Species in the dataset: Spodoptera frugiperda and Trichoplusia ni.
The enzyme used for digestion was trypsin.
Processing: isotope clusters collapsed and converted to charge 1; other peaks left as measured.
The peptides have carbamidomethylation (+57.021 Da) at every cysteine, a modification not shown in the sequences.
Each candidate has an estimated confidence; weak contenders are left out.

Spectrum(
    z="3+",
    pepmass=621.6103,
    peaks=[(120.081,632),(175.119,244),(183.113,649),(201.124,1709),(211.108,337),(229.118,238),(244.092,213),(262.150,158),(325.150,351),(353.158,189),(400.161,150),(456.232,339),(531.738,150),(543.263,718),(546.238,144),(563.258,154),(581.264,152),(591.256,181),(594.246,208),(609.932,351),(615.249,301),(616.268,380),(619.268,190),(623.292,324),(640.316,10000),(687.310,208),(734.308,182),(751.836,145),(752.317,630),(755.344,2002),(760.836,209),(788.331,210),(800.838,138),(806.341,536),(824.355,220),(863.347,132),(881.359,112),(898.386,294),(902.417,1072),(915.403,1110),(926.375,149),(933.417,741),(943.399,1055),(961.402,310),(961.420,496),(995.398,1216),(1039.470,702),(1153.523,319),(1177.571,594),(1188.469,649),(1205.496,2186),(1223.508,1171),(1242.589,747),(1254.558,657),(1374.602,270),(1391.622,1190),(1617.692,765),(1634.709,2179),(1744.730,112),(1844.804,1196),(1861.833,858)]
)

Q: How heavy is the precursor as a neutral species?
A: 1861.809 Da, where the mass equals 3 times (m/z − 1.00728).

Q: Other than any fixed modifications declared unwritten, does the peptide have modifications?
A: The answer is no.

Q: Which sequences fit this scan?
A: EVNEHTNHFDPSGHSR, very strong, 99%

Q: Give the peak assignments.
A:
120.081,Imm-F
175.119,y1+
201.124,a2+
211.108,b2-H2O+
229.118,b2+
244.092,int. NE
262.150,y2+
325.150,b3-H2O+
353.158,int. HTN
400.161,int. HFD
456.232,y4+
543.263,y5+
591.256,b5-H2O+
619.268,y11-NH3++
623.292,y6-NH3+
640.316,y6+
687.310,y12-H2O++
751.836,y13-H2O++
752.317,y13-NH3++
755.344,y7+
760.836,y13++
806.341,b7-H2O+
824.355,b7+
902.417,y8+
933.417,a8+
943.399,b8-H2O+
961.420,b8+
1039.470,y9+
1153.523,y10+
1205.496,b10-H2O+
1223.508,b10+
1254.558,y11+
1374.602,y12-NH3+
1391.622,y12+
1617.692,y14-NH3+
1634.709,y14+

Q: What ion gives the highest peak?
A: Ion: y6+. m/z: 640.316. Corresponds to the last 6 residues (PSGHSR), charge 1+.

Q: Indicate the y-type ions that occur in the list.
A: y1, y2, y4, y5, y6, y7, y8, y9, y10, y11, y12, y13 and y14.